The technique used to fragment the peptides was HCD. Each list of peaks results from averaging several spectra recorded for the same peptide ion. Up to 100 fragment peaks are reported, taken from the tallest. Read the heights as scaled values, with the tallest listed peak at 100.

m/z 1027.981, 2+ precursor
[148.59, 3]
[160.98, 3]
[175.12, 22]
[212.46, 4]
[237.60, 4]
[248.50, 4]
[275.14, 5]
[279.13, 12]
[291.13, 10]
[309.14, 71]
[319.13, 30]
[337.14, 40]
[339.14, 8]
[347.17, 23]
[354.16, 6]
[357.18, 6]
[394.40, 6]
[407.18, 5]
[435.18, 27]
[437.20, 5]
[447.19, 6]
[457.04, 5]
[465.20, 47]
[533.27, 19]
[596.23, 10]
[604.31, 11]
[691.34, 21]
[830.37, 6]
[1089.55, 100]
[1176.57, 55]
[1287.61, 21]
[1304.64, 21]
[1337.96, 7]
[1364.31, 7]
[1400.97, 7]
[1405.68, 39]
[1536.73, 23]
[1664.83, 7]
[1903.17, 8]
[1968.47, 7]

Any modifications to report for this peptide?
Yes. To be listed: a hexose on D1.

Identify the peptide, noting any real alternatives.
D[+162.0528]IQMTQSPSTLSASVGDR
Match probability: 0.99
Competing matches: n/a

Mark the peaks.
175.12 y1, 347.17 y3, 533.27 y5, 604.31 y6, 691.34 y7, 1089.55 y11, 1176.57 y12, 1287.61 y13-NH3, 1304.64 y13, 1405.68 y14, 1536.73 y15